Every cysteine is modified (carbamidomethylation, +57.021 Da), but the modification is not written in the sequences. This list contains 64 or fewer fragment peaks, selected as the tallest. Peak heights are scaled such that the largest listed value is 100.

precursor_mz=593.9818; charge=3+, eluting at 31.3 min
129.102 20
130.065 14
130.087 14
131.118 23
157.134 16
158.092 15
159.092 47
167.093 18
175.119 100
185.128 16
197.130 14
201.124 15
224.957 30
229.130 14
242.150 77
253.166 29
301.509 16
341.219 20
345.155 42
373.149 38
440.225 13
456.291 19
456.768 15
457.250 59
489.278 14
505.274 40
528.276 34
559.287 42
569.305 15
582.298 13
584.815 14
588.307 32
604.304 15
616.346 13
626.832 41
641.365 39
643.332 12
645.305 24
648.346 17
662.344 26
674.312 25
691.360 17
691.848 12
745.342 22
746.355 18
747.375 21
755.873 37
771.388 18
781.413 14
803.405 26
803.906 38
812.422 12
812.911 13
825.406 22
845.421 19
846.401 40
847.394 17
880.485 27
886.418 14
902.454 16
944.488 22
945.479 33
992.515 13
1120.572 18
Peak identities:
y1 175.12
y4 457.25
imm(W) 159.09
y10²⁺ 626.83
b8²⁺ 505.27
b5 641.37
b13²⁺ 13C 803.91
y12²⁺ 755.87
b4 528.28
precursor-NH3³⁺ 588.31
b2-NH3 253.17
b10²⁺ 662.34
b13²⁺ 803.41
y13-NH3²⁺ 825.41
b9-NH3 1120.57
y6 771.39
y11²⁺ 691.36
b9²⁺ 569.31
y1-NH3 158.09
y4²⁺ 229.13
y7 886.42
y4-NH3 440.23
b8-NH3 992.52
y5 643.33
Ranked matches: {"IREELPRDQWPANR": "99%"}
Calculated mass: 1778.9176 Da
Cleavages seen: 9 of 13
Protein: Siderophore-interacting protein (OGH68_06785, A0ABY6I2I9)
Measured neutral mass: 1778.924 Da

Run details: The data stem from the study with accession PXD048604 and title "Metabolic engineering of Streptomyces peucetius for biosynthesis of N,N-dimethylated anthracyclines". The sample was taken from Streptomyces peucetius subsp. caesius. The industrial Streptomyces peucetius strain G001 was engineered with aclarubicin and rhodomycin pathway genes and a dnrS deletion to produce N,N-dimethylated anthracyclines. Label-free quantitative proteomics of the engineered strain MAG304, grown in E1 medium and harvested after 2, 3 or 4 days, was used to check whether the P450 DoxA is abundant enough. For digestion, trypsin was used. Setup: Q Exactive HF, HCD.